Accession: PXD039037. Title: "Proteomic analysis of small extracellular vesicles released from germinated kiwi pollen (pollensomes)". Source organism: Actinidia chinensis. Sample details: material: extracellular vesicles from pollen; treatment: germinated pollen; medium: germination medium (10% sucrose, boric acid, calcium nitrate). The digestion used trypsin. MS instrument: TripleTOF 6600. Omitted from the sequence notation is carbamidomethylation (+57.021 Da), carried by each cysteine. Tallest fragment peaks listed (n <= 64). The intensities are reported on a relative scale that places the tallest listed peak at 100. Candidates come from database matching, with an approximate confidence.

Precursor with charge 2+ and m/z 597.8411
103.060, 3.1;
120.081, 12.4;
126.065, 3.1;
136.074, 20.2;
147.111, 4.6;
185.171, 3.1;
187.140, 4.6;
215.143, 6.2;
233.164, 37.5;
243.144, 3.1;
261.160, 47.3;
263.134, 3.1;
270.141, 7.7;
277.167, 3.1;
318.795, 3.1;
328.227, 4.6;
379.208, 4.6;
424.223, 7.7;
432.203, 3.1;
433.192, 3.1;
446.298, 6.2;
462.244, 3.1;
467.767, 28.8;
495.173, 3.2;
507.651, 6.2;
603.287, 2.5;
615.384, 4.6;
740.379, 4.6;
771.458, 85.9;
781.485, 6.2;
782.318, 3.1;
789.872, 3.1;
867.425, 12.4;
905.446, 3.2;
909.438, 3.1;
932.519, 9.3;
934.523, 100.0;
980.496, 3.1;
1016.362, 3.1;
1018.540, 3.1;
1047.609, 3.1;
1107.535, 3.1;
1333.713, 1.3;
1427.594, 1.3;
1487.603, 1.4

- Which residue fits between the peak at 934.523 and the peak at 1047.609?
  The gap amounts to 113.086; the matching residue is leucine or isoleucine (L/I) at residue mass 113.084.

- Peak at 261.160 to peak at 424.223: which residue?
  Gap of 163.063 observed, consistent with residue mass 163.063 for tyrosine (Y).

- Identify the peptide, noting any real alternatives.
  - FLYPLDVSIK | 99%

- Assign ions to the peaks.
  {"imm F": 120.08, "imm Y": 136.07, "y1": 147.11, "a2": 233.16, "b2": 261.16, "b3": 424.22, "y4": 446.30, "y8++": 467.77, "y7": 771.46, "y8": 934.52, "y9": 1047.61}

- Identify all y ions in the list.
  y1, y4, y7, y8 and y9.

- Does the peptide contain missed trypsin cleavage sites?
  No missed sites.

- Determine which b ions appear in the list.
  b2 and b3.